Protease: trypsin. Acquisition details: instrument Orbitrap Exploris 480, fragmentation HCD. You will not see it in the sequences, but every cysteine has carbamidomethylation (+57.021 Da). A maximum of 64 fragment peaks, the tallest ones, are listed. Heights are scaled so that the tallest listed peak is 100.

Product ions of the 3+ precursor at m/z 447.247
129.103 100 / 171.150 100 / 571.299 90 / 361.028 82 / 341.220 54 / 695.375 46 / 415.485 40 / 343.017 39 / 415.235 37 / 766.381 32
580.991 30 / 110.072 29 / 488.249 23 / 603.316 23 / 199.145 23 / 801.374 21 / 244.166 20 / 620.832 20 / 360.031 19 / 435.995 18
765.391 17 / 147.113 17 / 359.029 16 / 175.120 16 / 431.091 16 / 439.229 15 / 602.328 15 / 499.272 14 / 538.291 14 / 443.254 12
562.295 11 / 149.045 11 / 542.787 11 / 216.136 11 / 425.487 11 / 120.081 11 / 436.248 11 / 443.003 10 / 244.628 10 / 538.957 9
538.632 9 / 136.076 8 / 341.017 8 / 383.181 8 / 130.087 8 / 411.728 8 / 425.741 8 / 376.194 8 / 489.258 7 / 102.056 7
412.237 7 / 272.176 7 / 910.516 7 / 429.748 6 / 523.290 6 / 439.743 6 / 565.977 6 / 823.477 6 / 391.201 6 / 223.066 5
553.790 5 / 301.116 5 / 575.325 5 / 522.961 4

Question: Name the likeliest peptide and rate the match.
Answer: VVGSSSKPQEPPK (very strong, 99%)

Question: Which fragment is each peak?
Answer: y1-H2O at 129.103 | a2 at 171.150 | y11 2+ at 571.299 | y3 at 341.220 | y6 at 695.375 | b2 at 199.145 | y2 at 244.166 | y12 2+ at 620.832 | y1 at 147.113 | y9 2+ at 499.272 | y11-H2O 2+ at 562.295 | y10 2+ at 542.787 | y1-NH3 at 130.087 | imm(E) at 102.056 | y7 2+ at 412.237 | y7 at 823.477

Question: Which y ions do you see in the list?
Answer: y1, y2, y3, y6, y7, y9, y10, y11 and y12.

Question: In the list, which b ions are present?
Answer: b2.

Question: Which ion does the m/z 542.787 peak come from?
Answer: The m/z 542.787 peak is y10 2+, meaning the last 10 residues (SSSKPQEPPK), charge 2+.

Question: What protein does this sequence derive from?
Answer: DNA repair protein XRCC1 (Xrcc1, Q60596), residues 233 to 245.